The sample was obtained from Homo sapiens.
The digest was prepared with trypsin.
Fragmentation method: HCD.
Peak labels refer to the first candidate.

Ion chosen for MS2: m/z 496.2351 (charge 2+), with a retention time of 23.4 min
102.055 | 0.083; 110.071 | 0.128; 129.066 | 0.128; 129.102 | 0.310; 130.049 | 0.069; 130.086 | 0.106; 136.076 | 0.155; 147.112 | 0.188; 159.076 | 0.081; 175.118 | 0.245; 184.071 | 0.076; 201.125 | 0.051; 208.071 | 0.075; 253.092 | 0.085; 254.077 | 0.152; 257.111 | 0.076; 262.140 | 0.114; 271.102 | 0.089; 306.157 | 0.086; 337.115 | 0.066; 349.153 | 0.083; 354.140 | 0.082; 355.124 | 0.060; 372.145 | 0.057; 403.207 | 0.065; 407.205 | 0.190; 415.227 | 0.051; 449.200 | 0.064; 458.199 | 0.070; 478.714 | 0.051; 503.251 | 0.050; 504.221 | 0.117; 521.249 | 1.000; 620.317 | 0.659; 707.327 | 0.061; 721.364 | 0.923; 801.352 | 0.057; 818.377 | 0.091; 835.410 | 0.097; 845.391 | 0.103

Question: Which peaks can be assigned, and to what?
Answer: 175.118 -> y1 +R; 306.157 -> y2 +M; 407.205 -> y3 +T; 521.249 -> y4 +N; 620.317 -> y5 +V; 721.364 -> y6 +T; 835.410 -> y7 +N; 271.102 -> b2 +[+42.0106]-NN; 372.145 -> b3 +T; 504.221 -> y4-NH3; 818.377 -> y7-NH3; 253.092 -> b2-H2O; 254.077 -> b2-NH3; 354.140 -> b3-H2O; 355.124 -> b3-NH3; 129.066 -> a1; 201.125 -> int. TV

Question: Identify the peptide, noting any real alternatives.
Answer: [+42.0106]-NNTVNTMR
Estimated probability: 99%
Alternative assignments: none found

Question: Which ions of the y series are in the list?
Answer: y1, y2, y3, y4, y5, y6 and y7.

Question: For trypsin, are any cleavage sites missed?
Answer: No site was missed.